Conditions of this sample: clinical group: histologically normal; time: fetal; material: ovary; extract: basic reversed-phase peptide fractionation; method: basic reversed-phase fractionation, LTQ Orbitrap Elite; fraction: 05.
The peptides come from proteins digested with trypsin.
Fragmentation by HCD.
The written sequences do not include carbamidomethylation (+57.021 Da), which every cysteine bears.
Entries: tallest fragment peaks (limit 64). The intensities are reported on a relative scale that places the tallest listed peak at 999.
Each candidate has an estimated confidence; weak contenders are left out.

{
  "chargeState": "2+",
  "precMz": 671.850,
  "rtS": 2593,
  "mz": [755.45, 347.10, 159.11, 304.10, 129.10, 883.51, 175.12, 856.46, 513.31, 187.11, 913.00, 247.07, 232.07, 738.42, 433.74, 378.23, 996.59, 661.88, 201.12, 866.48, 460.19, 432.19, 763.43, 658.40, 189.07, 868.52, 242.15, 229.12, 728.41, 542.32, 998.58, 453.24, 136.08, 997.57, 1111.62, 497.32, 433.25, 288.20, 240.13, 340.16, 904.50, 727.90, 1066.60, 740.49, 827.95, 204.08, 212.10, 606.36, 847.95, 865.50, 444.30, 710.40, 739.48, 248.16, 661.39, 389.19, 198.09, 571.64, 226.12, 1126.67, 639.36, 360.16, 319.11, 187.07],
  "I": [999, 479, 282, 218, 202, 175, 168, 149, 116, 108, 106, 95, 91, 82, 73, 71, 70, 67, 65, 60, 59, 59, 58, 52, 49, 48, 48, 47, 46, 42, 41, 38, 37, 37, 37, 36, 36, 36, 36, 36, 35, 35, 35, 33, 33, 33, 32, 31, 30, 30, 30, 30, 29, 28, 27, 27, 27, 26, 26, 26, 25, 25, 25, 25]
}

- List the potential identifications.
  [Carbamyl]-GMDLQPGNALKR
Est. probability: 0.98

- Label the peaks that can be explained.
  175.12 [y1], 201.12 [int DL-CO], 204.08 [a2], 226.12 [int QP], 229.12 [int DL], 232.07 [b2], 242.15 [int LQ], 247.07 [int MD], 319.11 [a3], 340.16 [int PGNA], 347.10 [b3], 360.16 [int MDL], 378.23 [y7^2], 432.19 [a4], 433.74 [y8-NH3^2], 453.24 [int PGNAL], 460.19 [b4], 658.40 [y6], 738.42 [y7-NH3], 755.45 [y7], 866.48 [y8-NH3], 883.51 [y8], 996.59 [y9], 1111.62 [y10]

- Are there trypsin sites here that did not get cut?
  1 missed: after K11.